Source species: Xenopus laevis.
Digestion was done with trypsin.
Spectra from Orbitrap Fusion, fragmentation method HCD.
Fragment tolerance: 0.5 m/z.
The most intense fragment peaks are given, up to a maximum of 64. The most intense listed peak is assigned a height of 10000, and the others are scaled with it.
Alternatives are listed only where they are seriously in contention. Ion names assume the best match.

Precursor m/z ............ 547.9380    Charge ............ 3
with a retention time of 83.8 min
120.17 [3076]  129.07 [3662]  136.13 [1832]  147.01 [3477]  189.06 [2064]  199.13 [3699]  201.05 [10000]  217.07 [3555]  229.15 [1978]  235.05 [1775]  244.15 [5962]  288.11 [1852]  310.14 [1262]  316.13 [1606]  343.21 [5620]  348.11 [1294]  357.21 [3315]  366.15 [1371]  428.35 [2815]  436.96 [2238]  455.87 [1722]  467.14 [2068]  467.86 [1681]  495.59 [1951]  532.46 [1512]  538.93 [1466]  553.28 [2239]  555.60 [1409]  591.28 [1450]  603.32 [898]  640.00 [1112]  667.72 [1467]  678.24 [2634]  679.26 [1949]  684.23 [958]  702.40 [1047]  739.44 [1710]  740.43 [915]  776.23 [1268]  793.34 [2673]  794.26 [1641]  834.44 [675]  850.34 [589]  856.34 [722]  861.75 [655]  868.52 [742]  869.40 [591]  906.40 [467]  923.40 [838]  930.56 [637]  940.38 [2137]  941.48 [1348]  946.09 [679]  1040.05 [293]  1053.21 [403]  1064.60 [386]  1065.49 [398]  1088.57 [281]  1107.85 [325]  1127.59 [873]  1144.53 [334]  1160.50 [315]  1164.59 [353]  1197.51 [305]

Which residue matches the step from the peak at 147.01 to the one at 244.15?
The match is proline (P): gap 97.14, residue mass 97.05.

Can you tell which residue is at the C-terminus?
The residue is lysine (K).

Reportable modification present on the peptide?
No, there is none to report.

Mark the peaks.
147.01 -> y1 | 244.15 -> y2 | 357.21 -> y3 | 428.35 -> y4 | 591.28 -> y5 | 678.24 -> y6 | 793.34 -> y7 | 940.38 -> y8 | 1197.51 -> y11 | 229.15 -> b2 | 316.13 -> b3 | 603.32 -> b6 | 702.40 -> b7 | 129.07 -> y1-H2O | 923.40 -> y8-NH3 | 684.23 -> b7-H2O | 739.44 -> b14-H2O++ | 201.05 -> a2 | 288.11 -> a3 | 120.17 -> imm F | 136.13 -> imm Y | 794.26 -> y7 13C | 941.48 -> y8 13C

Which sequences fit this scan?
DISEASVFDSYALPK
Conf.: near certain, 99%
Alternative assignments: none close

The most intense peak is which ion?
The signal at m/z 201.05 corresponds to a2, namely the first 2 residues (DI), charge 1+, minus CO.